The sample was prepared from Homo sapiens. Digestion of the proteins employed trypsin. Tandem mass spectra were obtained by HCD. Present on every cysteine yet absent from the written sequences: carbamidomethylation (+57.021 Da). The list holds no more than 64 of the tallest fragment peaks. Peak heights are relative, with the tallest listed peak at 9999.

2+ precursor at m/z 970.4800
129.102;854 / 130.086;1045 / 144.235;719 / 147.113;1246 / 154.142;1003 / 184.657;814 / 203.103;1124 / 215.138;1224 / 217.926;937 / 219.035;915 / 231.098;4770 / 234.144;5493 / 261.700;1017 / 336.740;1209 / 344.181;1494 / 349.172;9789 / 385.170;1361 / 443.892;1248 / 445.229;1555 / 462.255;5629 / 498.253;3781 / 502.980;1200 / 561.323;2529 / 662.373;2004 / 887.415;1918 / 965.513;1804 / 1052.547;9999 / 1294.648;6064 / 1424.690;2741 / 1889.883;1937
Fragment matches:
ion	m/z
y1	147.113
y2	234.144
y3	349.172
y4	462.255
y5	561.323
y6	662.373
y9	965.513
y10	1052.547
y13	1294.648
b2	231.098
b3	344.181
b4	445.229
b9	887.415
y1-H2O	129.102
y1-NH3	130.086
b5-H2O	498.253
a2	203.103
int(IT)	215.138
Top hit: TEITAEGNASTTTTVIDSK at M+1 (probable, 90%)
Molecular formula: C79H135N21O35
Calculated mass: 1937.9429 Da
Explained intensity: 80%
Species: Homo sapiens
Observed mass: 1938.945 Da (M+1 peak)
Stretches of unproven order: T1-E2, A5-E6, G7-A9